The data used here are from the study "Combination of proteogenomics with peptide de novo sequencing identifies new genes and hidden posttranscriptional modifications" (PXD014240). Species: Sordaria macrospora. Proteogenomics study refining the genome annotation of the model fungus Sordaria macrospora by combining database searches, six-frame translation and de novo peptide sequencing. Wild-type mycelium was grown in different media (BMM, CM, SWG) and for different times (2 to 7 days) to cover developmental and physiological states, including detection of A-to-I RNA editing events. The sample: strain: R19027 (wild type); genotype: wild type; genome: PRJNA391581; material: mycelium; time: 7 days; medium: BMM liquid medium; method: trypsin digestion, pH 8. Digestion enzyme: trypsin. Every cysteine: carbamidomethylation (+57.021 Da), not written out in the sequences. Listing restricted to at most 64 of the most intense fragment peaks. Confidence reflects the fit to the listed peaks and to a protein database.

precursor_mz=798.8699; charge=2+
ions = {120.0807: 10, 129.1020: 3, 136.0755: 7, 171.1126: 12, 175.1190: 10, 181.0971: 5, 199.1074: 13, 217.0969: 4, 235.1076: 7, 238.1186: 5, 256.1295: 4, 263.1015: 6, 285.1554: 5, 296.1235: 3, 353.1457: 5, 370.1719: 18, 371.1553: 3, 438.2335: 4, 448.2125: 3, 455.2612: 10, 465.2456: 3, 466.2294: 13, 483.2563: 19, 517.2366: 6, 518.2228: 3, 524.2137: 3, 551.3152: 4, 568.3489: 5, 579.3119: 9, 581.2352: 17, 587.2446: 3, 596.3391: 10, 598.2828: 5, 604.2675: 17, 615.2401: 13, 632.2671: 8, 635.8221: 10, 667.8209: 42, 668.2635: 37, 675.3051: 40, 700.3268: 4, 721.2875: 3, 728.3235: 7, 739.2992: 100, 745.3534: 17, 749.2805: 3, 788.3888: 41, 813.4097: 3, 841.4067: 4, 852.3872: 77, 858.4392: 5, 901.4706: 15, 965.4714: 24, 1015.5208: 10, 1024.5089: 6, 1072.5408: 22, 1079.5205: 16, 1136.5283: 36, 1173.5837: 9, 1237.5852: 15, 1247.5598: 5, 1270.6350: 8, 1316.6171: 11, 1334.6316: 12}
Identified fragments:
ion	m/z
y1 +R	175.1190
y4 +SM[Oxidation]D	524.2137
y5 +G	581.2352
y6 +S	668.2635
y7 +A	739.2992
y8 +I	852.3872
y9 +L	965.4714
y10 +N	1079.5205
y11 +G	1136.5283
y12 +T	1237.5852
y13 +P	1334.6316
y13²⁺	667.8209
b2 +FD	263.1015
b5 +PTG	518.2228
b6 +N	632.2671
b7 +L	745.3534
b8 +I	858.4392
y5-CH4SO	517.2366
y6-CH4SO	604.2675
y7-CH4SO	675.3051
y7-H2O	721.2875
y8-CH4SO	788.3888
y9-CH4SO	901.4706
y10-CH4SO	1015.5208
y11-CH4SO	1072.5408
y12-CH4SO	1173.5837
y13-CH4SO	1270.6350
y13-H2O	1316.6171
y13-CH4SO²⁺	635.8221
b6-NH3	615.2401
b7-NH3	728.3235
b8-NH3	841.4067
a2	235.1076
int. PT-CO	171.1126
int. PT-H2O	181.0971
int. PT	199.1074
int. PTG-H2O	238.1186
int. PTG	256.1295
int. GNL	285.1554
int. PTGN	370.1719
int. DPTG	371.1553
int. PTGNL	483.2563
int. PTGNLI	596.3391
imm. F	120.0807
Best candidate: FDPTGNLIASGSM[Oxidation]DR
Confidence in the match: secure, 99%
Also possible: none found
Modifications: oxidation on M13
Bond coverage: 11 of 14
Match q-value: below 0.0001